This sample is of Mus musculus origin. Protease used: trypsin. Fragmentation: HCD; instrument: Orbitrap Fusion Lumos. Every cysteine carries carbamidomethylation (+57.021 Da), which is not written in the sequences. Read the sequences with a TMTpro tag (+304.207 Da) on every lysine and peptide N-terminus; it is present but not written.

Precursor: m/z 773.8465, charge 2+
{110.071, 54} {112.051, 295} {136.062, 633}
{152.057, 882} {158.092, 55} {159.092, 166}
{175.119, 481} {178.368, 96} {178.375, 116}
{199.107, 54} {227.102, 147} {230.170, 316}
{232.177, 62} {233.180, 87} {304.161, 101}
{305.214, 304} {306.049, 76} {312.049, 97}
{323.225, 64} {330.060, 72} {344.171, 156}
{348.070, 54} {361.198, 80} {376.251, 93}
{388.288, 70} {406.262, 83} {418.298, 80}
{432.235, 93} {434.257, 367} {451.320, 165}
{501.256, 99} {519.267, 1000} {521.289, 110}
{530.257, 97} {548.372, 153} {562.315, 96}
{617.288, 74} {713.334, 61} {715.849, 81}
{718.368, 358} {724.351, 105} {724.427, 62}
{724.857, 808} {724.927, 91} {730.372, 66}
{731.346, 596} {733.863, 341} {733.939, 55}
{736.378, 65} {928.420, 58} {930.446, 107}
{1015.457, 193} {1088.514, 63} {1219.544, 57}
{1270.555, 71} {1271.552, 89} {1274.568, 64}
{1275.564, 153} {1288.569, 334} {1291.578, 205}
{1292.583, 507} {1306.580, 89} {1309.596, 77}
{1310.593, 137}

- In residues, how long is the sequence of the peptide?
  Peptide length = 10 residues.

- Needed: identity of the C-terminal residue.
  Residue: arginine (R).

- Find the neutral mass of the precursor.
  A neutral mass of 1545.678 Da follows from (m/z − 1.00728) × 2.

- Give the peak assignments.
  * 175.119 = y(1) +R
* 361.198 = y(2) +W
* 432.235 = y(3) +A
* 519.267 = y(4) +S
* 731.346 = y(6) +PD
* 434.257 = b(1) +E
* 521.289 = b(2) +S
* 158.092 = y(1)-NH3
* 344.171 = y(2)-NH3
* 501.256 = y(4)-H2O
* 713.334 = y(6)-H2O
* 928.420 = y(8)-H3PO4
* 1015.457 = y(9)-H3PO4
* 718.368 = b(4)-H3PO4
* 930.446 = b(6)-H3PO4
* 1088.514 = b(8)-H3PO4
* 406.262 = a(1)
* 724.857 = parent-H3PO4^2
* 159.092 = imm. W
* 305.214 = tag ion

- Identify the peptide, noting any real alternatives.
  ESQS[Phospho]PDSAWR (confidence 99%)

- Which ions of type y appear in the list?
  y1, y2, y3, y4 and y6.

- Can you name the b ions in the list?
  b1 and b2.